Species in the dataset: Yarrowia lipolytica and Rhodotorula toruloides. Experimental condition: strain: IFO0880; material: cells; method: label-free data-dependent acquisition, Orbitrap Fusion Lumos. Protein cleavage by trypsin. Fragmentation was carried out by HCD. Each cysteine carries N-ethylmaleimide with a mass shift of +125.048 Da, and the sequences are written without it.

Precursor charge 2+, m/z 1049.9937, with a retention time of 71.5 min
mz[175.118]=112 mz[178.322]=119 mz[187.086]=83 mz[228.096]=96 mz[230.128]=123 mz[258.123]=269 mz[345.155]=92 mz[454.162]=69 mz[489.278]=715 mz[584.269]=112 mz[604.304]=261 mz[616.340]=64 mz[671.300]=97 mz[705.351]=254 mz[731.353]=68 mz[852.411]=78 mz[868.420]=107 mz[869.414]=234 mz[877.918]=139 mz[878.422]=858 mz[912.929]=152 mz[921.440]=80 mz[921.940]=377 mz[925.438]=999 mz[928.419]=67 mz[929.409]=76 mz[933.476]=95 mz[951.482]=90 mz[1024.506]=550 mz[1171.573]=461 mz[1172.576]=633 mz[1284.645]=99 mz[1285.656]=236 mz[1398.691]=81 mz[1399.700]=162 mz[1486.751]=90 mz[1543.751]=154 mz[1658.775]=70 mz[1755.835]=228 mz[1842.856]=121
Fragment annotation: 175.118 [y1 +R], 489.278 [y4 +SQV], 604.304 [y5 +D], 705.351 [y6 +T], 868.420 [y7 +Y], 925.438 [y8 +G], 1024.506 [y9 +V], 1171.573 [y10 +F], 1284.645 [y11 +L], 1398.691 [y12 +N], 877.918 [y16 2+], 921.440 [y17 2+ +S], 258.123 [b2 +AW], 345.155 [b3 +S], 928.419 [b9], 869.414 [y16-NH3 2+], 912.929 [y17-NH3 2+], 230.128 [a2], 584.269 [PDGSNL internal], 1172.576 [y10 13C]
Sequences that fit:
1) AWSPDGSNLFVGYTDSQVR 0.99
Modifications: none; Molecular formula: C93H135N25O31; Calculated monoisotopic mass: 2097.9756 Da; Error: -1.3 ppm; Explained intensity: 63%; Bonds covered: 12 of 18; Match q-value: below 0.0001; Neutral mass: 2097.973 Da